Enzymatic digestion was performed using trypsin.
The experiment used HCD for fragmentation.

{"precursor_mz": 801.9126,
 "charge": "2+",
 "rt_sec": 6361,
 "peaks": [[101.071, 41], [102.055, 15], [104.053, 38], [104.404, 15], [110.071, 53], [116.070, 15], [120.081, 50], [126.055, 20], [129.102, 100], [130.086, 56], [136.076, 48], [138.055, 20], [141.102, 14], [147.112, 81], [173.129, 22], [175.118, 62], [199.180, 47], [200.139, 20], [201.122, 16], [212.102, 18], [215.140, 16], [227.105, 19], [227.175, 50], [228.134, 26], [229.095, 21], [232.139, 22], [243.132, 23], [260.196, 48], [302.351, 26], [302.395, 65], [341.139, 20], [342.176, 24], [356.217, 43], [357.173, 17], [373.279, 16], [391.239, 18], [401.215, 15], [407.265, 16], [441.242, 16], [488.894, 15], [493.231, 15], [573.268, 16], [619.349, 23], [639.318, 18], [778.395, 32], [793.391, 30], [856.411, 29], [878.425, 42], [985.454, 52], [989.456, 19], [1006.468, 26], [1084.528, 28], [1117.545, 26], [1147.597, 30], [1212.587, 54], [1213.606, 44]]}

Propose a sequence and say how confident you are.
1. NIRDLEDEVQMLK	confident

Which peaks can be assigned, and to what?
y1-H2O (129.102), y1 (147.112), y1-NH3 (130.086), b10 (1212.587), b8 (985.454), y2 (260.196), b10 iso1 (1213.606), imm(Q) (101.071), imm(M) (104.053), parent-NH3(2+) (793.391), b7 (856.411), b9 (1084.528), b2 (228.134), a2 (200.139), y3 (391.239), int(EVQ) (357.173), imm(E) (102.055), b8(2+) (493.231)